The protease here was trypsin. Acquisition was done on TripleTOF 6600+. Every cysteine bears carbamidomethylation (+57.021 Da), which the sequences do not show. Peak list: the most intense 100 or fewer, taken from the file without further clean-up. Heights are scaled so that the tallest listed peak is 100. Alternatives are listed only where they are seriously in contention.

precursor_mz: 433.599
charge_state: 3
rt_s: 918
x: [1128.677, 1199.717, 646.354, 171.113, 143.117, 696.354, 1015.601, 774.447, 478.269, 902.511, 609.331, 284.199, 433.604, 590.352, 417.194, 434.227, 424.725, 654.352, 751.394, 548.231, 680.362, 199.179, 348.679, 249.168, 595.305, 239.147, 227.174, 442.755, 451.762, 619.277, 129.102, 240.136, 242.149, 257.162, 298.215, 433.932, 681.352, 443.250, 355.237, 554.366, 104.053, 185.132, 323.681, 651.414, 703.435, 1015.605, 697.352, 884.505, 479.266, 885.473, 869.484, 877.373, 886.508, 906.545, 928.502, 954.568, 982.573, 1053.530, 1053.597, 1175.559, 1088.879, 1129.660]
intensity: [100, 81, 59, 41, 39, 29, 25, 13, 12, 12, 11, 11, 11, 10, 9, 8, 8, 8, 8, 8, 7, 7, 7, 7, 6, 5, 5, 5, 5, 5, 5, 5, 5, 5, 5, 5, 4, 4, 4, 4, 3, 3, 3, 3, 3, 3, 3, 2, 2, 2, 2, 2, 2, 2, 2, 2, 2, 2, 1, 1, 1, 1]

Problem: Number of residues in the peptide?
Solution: Length: 12 residues.

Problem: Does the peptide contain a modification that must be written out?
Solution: No.

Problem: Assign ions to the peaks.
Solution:
y(4) 478.269
y(6) 646.354
y(6)²⁺ 323.681
y(7) 774.447
y(8) 902.511
y(8)²⁺ 451.762
y(9) 1015.601
y(10) 1128.677
y(11) 1199.717
b(2) 171.113
b(3) 284.199
y(1)-H2O 129.102
y(8)-H2O 884.505
y(8)-NH3 885.473
y(8)-H2O²⁺ 442.755
y(8)-NH3²⁺ 443.250
a(2) 143.117
internal LI-CO 199.179
internal LI 227.174
internal IQ 242.149
internal QK 257.162
internal ALI 298.215
internal LIQ 355.237

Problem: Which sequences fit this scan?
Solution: VALIQKPAPSFK (prob. 0.99)

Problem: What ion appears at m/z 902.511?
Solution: m/z 902.511 is assigned as y(8), that is, the last 8 residues (QKPAPSFK), charge 1+.

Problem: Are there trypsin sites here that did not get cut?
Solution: No missed sites.